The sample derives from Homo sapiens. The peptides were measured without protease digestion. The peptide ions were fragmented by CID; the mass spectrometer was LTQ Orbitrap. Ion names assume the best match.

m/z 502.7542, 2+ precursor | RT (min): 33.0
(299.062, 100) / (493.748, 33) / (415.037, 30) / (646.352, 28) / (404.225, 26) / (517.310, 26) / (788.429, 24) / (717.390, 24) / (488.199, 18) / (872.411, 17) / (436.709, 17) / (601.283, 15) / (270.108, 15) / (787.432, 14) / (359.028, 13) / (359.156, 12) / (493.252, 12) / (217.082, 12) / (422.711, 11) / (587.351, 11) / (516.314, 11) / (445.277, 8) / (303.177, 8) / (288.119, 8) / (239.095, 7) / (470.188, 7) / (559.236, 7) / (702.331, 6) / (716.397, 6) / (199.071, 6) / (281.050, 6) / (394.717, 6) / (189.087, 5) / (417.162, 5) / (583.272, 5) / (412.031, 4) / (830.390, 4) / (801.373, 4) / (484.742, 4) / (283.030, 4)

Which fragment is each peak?
  517.310 y4+
  717.390 y6+
  788.429 y7+
  394.717 y7++
  217.082 b2+
  288.119 b3+
  417.162 b4+
  488.199 b5+
  830.390 b8+
  199.071 b2-H2O+
  270.108 b3-H2O+
  470.188 b5-H2O+
  189.087 a2+
  493.748 precursor-H2O++
  359.156 int. SAEA

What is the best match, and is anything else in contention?
1. ESAEAQTIR - confident, 98%
Probable second peptide in the scan: SEAEAAKNAL, charge 2, m/z 502.26; its peaks: y4+ 445.277, y5+ 516.314, b6+ 559.236, y6+ 587.351, y7+ 716.397, y8+ 787.432, b8+ 801.373, b9+ 872.411